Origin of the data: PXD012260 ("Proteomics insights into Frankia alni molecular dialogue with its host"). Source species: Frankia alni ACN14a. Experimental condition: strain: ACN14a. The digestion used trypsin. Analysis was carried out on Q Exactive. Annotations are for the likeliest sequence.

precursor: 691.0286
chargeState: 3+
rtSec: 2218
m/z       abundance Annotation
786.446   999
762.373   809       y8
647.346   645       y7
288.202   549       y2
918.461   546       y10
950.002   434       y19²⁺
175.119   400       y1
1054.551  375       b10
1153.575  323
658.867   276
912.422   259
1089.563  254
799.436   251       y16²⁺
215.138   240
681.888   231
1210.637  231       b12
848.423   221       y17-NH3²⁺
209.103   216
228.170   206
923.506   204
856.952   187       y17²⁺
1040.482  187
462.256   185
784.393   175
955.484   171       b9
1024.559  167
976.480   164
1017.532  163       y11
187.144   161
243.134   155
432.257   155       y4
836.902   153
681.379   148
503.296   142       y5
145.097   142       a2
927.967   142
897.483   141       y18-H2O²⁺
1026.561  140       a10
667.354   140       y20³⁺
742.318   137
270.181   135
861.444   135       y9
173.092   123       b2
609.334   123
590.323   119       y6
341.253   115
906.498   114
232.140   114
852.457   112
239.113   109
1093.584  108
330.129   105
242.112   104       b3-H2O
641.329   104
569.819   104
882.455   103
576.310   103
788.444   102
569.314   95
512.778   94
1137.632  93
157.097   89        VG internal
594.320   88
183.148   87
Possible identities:
#1 ATSVDERPVVVGVDGSAGSLR (prob. 0.99)
Modified residues: none; Elemental formula: C86H147N27O32; Mass error: -3.2 ppm; Intensity explained: 48%; Cleavages seen: 15 of 20; Protein: Stress-inducible protein putative adenine nucleotide-binding domain (FRAAL4243, Q0RHY8); Position in protein: 156-176